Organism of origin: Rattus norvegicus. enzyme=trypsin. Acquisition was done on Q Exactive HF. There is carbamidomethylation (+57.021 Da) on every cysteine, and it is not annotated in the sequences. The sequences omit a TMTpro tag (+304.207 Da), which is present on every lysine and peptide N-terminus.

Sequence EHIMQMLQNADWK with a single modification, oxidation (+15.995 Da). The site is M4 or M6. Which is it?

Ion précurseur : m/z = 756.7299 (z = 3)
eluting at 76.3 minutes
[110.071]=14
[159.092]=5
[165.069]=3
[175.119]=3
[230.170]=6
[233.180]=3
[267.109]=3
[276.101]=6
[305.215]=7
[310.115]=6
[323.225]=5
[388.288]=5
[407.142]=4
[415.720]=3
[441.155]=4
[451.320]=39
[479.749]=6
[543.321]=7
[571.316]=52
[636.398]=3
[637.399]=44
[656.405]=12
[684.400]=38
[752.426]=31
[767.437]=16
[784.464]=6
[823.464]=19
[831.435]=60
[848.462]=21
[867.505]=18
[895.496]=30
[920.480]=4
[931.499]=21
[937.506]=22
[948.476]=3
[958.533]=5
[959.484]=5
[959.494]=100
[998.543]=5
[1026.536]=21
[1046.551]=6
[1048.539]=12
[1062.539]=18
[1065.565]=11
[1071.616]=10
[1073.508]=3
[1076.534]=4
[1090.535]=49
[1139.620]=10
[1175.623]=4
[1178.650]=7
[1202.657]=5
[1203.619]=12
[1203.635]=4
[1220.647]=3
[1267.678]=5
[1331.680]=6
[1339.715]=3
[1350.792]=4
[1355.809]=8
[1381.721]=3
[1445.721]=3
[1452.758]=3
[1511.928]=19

b4 at 831.435 and b5 at 959.494 can be matched with the modification on M4, but not with it on M6. Site = M4; peptide = EHIM(+15.99)QMLQNADWK.

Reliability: near certain, 99%
Peak identities: 959.49 b5, 831.44 b4, 571.32 b2, 1090.54 b6, 637.40 y2, 451.32 y1, 684.40 b3, 752.43 y3, 895.50 b5-CH4SO, 937.51 y5, 1026.54 b6-CH4SO, 931.50 a5, 823.46 y4, 1062.54 a6, 767.44 b4-CH4SO, 110.07 H immonium, 656.41 a3, 1203.62 b7, 1048.54 y6-NH3, 1065.57 y6, 1139.62 b7-CH4SO, 305.22 cleaved tag, 543.32 a2, 1178.65 y7, 1331.68 b8, 276.10 int(M(+15.99)Q), 159.09 W immonium, 1267.68 b8-CH4SO, 1175.62 a7, 920.48 y5-NH3, 407.14 int(M(+15.99)QM), 1452.76 b10-CH4SO, 1445.72 b9, 1073.51 b6-NH3, 1381.72 b9-CH4SO